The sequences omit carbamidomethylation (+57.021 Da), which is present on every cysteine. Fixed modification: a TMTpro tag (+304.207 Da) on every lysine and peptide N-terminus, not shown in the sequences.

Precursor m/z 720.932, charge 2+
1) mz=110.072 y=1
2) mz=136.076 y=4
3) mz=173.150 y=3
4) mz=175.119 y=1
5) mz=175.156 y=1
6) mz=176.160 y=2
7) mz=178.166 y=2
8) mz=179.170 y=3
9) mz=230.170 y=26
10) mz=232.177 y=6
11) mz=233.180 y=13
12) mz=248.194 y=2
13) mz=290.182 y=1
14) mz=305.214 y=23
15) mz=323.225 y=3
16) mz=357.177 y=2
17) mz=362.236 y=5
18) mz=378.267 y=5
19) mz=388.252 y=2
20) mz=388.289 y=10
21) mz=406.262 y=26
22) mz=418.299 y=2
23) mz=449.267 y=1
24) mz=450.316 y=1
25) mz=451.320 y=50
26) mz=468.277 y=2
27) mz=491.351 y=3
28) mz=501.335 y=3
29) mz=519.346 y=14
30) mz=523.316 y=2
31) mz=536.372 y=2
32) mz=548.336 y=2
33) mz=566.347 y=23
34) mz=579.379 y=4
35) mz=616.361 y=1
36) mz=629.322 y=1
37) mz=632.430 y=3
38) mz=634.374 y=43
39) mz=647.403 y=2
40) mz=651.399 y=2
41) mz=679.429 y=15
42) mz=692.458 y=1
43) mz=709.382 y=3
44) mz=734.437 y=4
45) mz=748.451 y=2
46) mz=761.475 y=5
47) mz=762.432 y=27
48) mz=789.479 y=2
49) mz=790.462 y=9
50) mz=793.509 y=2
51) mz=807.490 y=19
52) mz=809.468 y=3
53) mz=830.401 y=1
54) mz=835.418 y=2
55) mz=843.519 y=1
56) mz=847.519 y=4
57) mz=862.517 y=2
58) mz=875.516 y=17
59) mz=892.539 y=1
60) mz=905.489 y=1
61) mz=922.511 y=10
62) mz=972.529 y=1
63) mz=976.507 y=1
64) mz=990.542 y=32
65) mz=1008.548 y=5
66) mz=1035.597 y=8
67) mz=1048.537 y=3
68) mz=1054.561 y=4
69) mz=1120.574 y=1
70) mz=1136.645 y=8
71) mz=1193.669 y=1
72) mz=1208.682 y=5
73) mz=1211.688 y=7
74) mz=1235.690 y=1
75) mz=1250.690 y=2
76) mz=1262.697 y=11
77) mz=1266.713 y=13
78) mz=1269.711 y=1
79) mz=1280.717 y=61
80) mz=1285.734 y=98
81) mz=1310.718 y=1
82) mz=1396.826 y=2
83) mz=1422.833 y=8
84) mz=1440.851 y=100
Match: TLDQIDK (confidence 99%)
Modifications: only the fixed ones
Elemental formula: C51[13C]14H111N11[15N]4O20
Bonds covered: 6 of 6
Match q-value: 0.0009
Source protein: Large ribosomal subunit protein bL28m (MRPL28, A0A9F2R2M6)
Species: Python bivittatus
Observed mass: 1439.849 Da
Order not shown by the fragments: none
Ion assignments: 1440.851 -> precursor+, 451.320 -> y1+, 634.374 -> b3+, 990.542 -> b6+, 762.432 -> b4+, 406.262 -> b1+, 305.214 -> intact tag, 566.347 -> y2+, 807.490 -> y4+, 875.516 -> b5+, 679.429 -> y3+, 519.346 -> b2+, 922.511 -> y5+, 790.462 -> y4-NH3+, 1035.597 -> y6+, 378.267 -> a1+, 847.519 -> a5+, 734.437 -> a4+, 491.351 -> a2+, 501.335 -> b2-H2O+, 548.336 -> y2-H2O+, 789.479 -> y4-H2O+, 357.177 -> int LDQ, 905.489 -> y5-NH3+, 616.361 -> b3-H2O+, 972.529 -> b6-H2O+

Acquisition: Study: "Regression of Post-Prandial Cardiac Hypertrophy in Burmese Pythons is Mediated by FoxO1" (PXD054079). Organism: Python bivittatus. Digest: trypsin. These spectra were measured on Q Exactive HF-X. Multiply charged fragments may be listed at their singly charged m/z, since the data were charge-deconvoluted.